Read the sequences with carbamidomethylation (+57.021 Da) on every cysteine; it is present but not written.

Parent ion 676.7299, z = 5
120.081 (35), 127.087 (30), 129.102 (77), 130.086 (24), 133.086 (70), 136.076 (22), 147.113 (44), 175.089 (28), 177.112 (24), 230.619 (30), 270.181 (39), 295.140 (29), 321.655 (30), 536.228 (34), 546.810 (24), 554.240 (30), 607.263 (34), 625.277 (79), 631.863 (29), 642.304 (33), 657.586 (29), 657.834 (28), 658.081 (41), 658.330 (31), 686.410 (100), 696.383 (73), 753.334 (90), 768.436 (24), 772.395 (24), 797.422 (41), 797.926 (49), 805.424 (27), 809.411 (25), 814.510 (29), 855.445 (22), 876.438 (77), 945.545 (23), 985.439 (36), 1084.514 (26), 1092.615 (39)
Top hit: EVHGMAQPSQNNYWKAM[+15.9949]EGIFMKPSELLK
Confidence in the match: 90%
Intensity explained: 58%
From protein: Stromal cell-derived factor 2 (SDF2, Q99470)
Residues: 175-203
Organism: Homo sapiens
Peak annotations: 147.113 [y1], 686.410 [y6], 814.510 [y7], 945.545 [y8], 1092.615 [y9], 546.810 [y9++], 631.863 [y11++], 696.383 [y12++], 805.424 [y14++], 772.395 [y19+++], 876.438 [y22+++], 554.240 [b5], 625.277 [b6], 753.334 [b7], 129.102 [y1-H2O], 130.086 [y1-NH3], 536.228 [b5-H2O], 607.263 [b6-H2O], 120.081 [imm F], 136.076 [imm Y]

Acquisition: Derived from Homo sapiens. The protease used was trypsin. MS/MS fragmentation: HCD.